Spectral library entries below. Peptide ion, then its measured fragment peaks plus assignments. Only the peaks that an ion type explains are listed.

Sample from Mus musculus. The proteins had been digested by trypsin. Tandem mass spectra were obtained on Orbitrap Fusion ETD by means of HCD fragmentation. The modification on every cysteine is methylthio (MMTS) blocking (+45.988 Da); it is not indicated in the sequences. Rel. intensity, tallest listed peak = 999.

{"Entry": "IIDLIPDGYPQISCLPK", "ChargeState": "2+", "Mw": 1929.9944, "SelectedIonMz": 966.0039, "peak_mz": [342.203, 1363.645, 455.287, 931.477, 427.293, 227.175, 199.180, 688.320, 136.075, 244.166, 658.288, 339.203, 129.102, 383.192, 593.279, 270.109, 147.112], "RelativeIntensity": [999, 943, 449, 278, 191, 171, 119, 88, 82, 77, 71, 71, 69, 68, 66, 66, 58], "ann": ["b3", "y12", "b4", "y8", "a4", "b2", "a2", "internal PQISCL", "imm(Y)", "y2", "internal PDGYPQ", "internal PQI", "y1-H2O", "internal IPDG", "y5", "internal PDG", "y1"]}
Assignment confidence: almost certain

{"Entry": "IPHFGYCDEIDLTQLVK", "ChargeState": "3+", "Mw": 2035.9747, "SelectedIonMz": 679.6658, "peak_mz": [816.485, 1108.427, 120.081, 588.373, 701.458, 136.075, 147.113, 979.384, 129.102, 929.571, 343.199, 130.086, 341.218, 715.360, 359.266, 246.181, 602.275, 487.324, 490.195], "RelativeIntensity": [999, 543, 418, 336, 308, 216, 208, 201, 176, 162, 137, 126, 109, 106, 106, 103, 97, 93, 84], "ann": ["y7", "b9", "imm(F)", "y5", "y6", "imm(Y)", "y1", "b8", "y1-H2O", "y8", "internal LTQ", "y1-NH3", "internal QLV", "b6", "y3", "y2", "internal PHFGY", "y4", "b8^2"]}
Assignment confidence: almost certain

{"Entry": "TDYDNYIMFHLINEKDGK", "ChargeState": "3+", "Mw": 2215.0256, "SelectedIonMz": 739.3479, "peak_mz": [136.074, 1053.562, 217.080, 916.500, 803.416, 1331.659, 690.335, 189.085, 393.137, 1200.618, 204.132, 319.158, 129.101, 722.878, 666.340, 527.283, 1000.475, 120.080, 447.251, 147.111, 918.940, 600.818], "RelativeIntensity": [999, 594, 487, 427, 414, 380, 364, 338, 325, 296, 267, 232, 231, 209, 193, 182, 164, 161, 142, 134, 132, 128], "ann": ["imm(Y)", "y9", "b2", "y8", "y7", "y11", "y6", "a2", "internal YDN", "y10", "y2", "y3", "y1-H2O", "y12^2", "y11^2", "y9^2", "y16^2", "imm(F)", "y4", "y1", "y15^2", "y10^2"]}
Assignment confidence: almost certain

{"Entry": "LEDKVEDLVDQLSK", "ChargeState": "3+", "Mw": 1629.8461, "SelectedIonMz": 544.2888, "peak_mz": [590.317, 215.139, 129.102, 689.385, 829.397, 802.467, 147.112, 1046.544, 234.145, 942.481, 475.288, 458.261, 130.086, 917.505, 243.134, 347.227, 1145.600], "RelativeIntensity": [999, 844, 748, 673, 596, 508, 399, 386, 372, 249, 246, 240, 227, 221, 215, 200, 192], "ann": ["y5", "a2", "y1-H2O", "y6", "b7", "y7", "y1", "y9", "y2", "b8", "y4", "y4-NH3", "y1-NH3", "y8", "b2", "y3", "y10"]}
Assignment confidence: almost certain

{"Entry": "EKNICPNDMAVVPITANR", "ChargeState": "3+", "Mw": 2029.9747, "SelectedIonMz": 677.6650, "peak_mz": [671.385, 770.454, 461.248, 869.524, 336.196, 175.118, 940.566, 574.332, 183.149, 960.396, 1162.473, 327.130, 654.363, 1261.544, 529.211, 200.139, 476.127, 211.143, 240.134, 228.133, 616.261, 628.277, 1144.468, 1091.435, 634.270, 444.220, 942.383, 458.172], "RelativeIntensity": [999, 182, 170, 107, 100, 86, 85, 84, 80, 75, 74, 73, 55, 48, 39, 37, 30, 26, 26, 26, 25, 25, 23, 21, 20, 20, 19, 18], "ann": ["y6", "y7", "y4", "y8", "y6^2", "y1", "y9", "y5", "internal PI-CO", "b8", "b10", "internal PND", "y6-NH3", "b11", "internal PNDMA", "internal NI-CO", "internal CPND", "internal PI", "b2-H2O", "internal NI", "b5-H2O", "internal PNDMAV", "b10-H2O", "b9", "b5", "y4-NH3", "b8-H2O", "internal PNDM"]}
Assignment confidence: almost certain

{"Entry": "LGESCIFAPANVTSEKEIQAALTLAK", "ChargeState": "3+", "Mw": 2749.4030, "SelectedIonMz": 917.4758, "peak_mz": [942.528, 978.546, 1051.581, 120.081, 978.047, 283.142, 815.499, 171.112, 129.102, 300.156, 1502.837, 147.113, 274.104, 536.187, 313.188, 1108.125, 432.283, 934.017, 1401.788, 201.123, 1185.721, 1182.629], "RelativeIntensity": [999, 614, 562, 402, 356, 279, 235, 232, 225, 213, 193, 188, 179, 154, 154, 151, 142, 138, 136, 123, 123, 119], "ann": ["y18^2", "y19^2 13C", "y20^2", "imm(F)", "y19^2", "internal PAN", "y8", "b2", "y1-H2O", "b3", "y14", "y1", "internal GES", "b5", "internal IQA", "y21^2", "y4", "y18-NH3^2", "y13", "y2-NH3", "y11", "y22^2"]}
Assignment confidence: almost certain